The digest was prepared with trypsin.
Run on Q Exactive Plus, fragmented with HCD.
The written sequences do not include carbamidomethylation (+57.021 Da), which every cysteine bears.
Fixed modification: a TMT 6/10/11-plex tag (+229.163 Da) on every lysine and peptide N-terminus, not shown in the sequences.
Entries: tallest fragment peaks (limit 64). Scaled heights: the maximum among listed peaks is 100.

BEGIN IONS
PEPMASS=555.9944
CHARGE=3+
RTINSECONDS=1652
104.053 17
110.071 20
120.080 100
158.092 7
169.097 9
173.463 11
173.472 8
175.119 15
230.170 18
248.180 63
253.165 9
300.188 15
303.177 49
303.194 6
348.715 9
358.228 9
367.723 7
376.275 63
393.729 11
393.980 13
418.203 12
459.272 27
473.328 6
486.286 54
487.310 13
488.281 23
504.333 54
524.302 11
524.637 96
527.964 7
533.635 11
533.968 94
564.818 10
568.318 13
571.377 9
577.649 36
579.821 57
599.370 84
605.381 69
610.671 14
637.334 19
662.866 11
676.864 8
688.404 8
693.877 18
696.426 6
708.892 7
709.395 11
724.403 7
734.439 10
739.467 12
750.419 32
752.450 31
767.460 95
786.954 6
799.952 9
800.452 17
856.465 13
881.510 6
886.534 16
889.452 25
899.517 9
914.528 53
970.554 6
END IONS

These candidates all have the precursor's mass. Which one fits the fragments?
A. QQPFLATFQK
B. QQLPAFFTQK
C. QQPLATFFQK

B fits best. Counting the matched b and y ions gives 6 for A, 13 for B and 8 for C.

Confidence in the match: confident
Annotated peaks: {"120.080": "imm(F)", "169.097": "internal-PA", "230.170": "cleaved tag", "303.194": "y3^2+", "358.228": "b1", "367.723": "y4-H2O^2+", "376.275": "y1", "486.286": "b2", "487.310": "y2-NH3", "504.333": "y2", "571.377": "a3", "599.370": "b3", "605.381": "y3", "696.426": "b4", "734.439": "y4-H2O", "739.467": "a5", "752.450": "y4", "767.460": "b5", "881.510": "y5-H2O", "886.534": "a6", "899.517": "y5", "914.528": "b6", "970.554": "y6"}